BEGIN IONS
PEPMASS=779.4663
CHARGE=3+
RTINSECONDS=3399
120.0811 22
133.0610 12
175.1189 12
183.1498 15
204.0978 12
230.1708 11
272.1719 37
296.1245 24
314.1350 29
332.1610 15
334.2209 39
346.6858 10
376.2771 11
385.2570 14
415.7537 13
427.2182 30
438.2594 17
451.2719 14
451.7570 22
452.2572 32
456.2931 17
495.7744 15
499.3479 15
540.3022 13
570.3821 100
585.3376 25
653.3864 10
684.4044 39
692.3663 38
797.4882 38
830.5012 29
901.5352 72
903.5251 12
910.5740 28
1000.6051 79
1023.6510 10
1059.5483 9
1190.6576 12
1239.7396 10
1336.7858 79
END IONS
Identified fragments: 175.1189 is y1, 230.1708 is intact tag, 272.1719 is y2, 296.1245 is internal-PSE-H2O, 314.1350 is internal-PSE, 332.1610 is internal-APY, 385.2570 is y3, 427.2182 is internal-PSEL, 456.2931 is y4, 499.3479 is b3, 540.3022 is internal-PSELL, 570.3821 is b4, 585.3376 is y5, 653.3864 is internal-PSELLL, 684.4044 is y6, 797.4882 is y7, 830.5012 is b6, 901.5352 is b7, 910.5740 is y8, 1000.6051 is b8, 1023.6510 is y9, 1239.7396 is y11, 1336.7858 is y12
Shortlist:
  (tmt)-GVLAPYAVPSELLLVEAIPR - confident, 99%
PTMs: a TMT 6/10/11-plex tag on the N-terminus; Calculated mass: 2335.3718 Da; Explained intensity: 71%; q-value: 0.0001; Source protein: Acyl-CoA synthetase family member 3 (Acsf3, D3ZUX7); Location: 620-639; Protein's organism: Rattus norvegicus; Observed mass: 2335.377 Da

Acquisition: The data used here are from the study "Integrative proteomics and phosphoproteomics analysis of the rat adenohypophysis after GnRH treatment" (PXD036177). Species of origin: Rattus norvegicus. Sample details: material: adenohypophysis; multiplexed conditions: negative control and GnRH (gonadorelin) treated. Enzyme: trypsin. The instrument was Q Exactive HF, and the fragmentation method was HCD.